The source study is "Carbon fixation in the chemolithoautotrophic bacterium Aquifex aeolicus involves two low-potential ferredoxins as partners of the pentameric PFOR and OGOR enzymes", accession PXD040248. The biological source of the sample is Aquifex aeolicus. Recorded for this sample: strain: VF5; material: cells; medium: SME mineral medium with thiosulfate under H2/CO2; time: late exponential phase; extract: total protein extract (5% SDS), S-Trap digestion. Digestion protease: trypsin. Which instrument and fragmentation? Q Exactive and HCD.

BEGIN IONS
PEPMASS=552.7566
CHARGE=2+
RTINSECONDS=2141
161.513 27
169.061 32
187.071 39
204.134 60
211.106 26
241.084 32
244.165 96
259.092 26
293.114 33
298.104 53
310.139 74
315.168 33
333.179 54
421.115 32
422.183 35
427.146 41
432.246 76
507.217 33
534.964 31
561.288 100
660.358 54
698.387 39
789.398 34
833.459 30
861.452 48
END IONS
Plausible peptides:
1. EGEEVEVEGK 0.99
Modifications: none; Elemental formula: C45H73N11O21; Bonds covered: 7 of 9; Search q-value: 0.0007; Protein match: Uncharacterized RNA pseudouridine synthase aq_554 (aq_554, O66829); Location: 43-52; Measured neutral mass: 1103.499 Da
Explained peaks: {"y5": 561.29, "y4": 432.25, "y2": 204.13, "y3": 333.18, "y6": 660.36, "b3-H2O": 298.10, "b4-H2O": 427.15, "b2": 187.07, "y7": 789.40, "y3-H2O": 315.17, "int EE-H2O": 241.08, "b2-H2O": 169.06, "int EE": 259.09}